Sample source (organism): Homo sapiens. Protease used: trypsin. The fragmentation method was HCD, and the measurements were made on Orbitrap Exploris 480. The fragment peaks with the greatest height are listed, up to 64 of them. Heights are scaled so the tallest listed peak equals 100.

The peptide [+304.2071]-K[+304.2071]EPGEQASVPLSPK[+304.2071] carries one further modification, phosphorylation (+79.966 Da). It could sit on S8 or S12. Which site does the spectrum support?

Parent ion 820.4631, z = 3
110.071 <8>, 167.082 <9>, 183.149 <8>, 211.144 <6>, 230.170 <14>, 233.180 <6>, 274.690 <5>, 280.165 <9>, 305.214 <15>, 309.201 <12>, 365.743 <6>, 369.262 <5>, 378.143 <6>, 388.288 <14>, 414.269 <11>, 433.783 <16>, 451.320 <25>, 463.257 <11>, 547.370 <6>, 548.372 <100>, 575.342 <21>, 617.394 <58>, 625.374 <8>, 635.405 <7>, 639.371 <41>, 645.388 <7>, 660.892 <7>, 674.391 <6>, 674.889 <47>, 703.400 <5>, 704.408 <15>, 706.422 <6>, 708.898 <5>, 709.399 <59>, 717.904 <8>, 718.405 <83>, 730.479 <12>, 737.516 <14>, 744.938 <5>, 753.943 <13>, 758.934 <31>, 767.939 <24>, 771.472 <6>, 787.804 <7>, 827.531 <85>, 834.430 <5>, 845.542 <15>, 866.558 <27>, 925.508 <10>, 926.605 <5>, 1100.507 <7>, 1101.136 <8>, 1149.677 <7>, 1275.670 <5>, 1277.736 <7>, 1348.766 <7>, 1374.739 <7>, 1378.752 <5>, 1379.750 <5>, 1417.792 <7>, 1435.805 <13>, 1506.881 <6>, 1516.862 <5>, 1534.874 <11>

The modification is assigned to S12: [+304.2071]-K[+304.2071]EPGEQASVPLS[+79.9663]PK[+304.2071]. The assignment to S12 agrees with b8++ at 718.405, b9++ at 767.939 and b8 at 1435.805, while the assignment to S8 does not.

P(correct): 0.99
Explained peaks: 183.149 (internal-PL-CO); 211.144 (internal-PL); 274.690 (y2++); 305.214 (whole tag); 309.201 (y3-H3PO4++); 365.743 (y4-H3PO4++); 369.262 (b1++); 378.143 (internal-PLS[+79.9663]); 414.269 (y5-H3PO4++); 433.783 (b2++); 451.320 (y1); 463.257 (y5++); 548.372 (y2); 575.342 (b5++); 617.394 (y3-H3PO4); 639.371 (b6++); 674.889 (b7++); 709.399 (b8-H2O++); 718.405 (b8++); 730.479 (y4-H3PO4); 737.516 (b1); 758.934 (b9-H2O++); 767.939 (b9++); 787.804 (precursor-H3PO4+++); 827.531 (y5-H3PO4); 866.558 (b2); 925.508 (y5); 926.605 (y6-H3PO4); 1149.677 (b5); 1277.736 (b6); 1348.766 (b7); 1417.792 (b8-H2O); 1435.805 (b8); 1506.881 (a9); 1516.862 (b9-H2O); 1534.874 (b9)